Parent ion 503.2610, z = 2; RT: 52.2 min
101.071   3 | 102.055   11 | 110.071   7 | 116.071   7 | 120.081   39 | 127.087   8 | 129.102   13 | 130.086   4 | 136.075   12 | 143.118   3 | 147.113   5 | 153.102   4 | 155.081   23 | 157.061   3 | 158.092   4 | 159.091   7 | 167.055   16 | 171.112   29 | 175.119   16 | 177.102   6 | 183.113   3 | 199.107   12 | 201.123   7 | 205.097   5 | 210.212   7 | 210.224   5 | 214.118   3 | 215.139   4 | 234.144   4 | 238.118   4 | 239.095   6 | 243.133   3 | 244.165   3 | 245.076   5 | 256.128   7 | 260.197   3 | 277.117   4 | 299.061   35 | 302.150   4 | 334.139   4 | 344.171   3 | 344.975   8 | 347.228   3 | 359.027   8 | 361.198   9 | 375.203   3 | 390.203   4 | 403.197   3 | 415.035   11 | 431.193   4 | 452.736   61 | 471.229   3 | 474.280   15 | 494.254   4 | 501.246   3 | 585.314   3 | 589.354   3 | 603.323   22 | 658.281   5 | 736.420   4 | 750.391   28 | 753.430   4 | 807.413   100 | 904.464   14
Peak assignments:
y1 +R	175.119
y2 +W	361.198
y3 +I	474.280
y4 +E	603.323
y5 +F	750.391
y6 +G	807.413
y7 +P	904.464
y7^2	452.736
b2 +TP	199.107
b3 +G	256.128
b4 +F	403.197
y1-NH3	158.092
y2-NH3	344.171
y4-H2O	585.314
b3-H2O	238.118
a2	171.112
a4	375.203
parent-H2O^2	494.254
PG-CO internal	127.087
PG internal	155.081
GF-CO internal	177.102
GF internal	205.097
EI-CO internal	215.139
EI internal	243.133
FE internal	277.117
PGF internal	302.150
GFE internal	334.139
FEI internal	390.203
PGFE internal	431.193
imm E	102.055
imm F	120.081
imm W	159.091
Likeliest peptide: TPGFEIWR (very high, 99%)
Monoisotopic mass: 1004.5080 Da
Mass error: -0.5 ppm
Backbone bonds with an ion: 7 of 7
Source protein: Gelsolin, cytoplasmic-like (LOC116290617, A0A6P8HEW3)
Position in protein: 13-20
Neutral mass: 1004.507 Da

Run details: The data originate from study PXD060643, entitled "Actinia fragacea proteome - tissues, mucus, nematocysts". The material is from Actinia fragacea. Recorded for this sample: extract: SDT buffer protein extract, trypsin digest. The protease used was trypsin. MS/MS acquired on Q Exactive HF.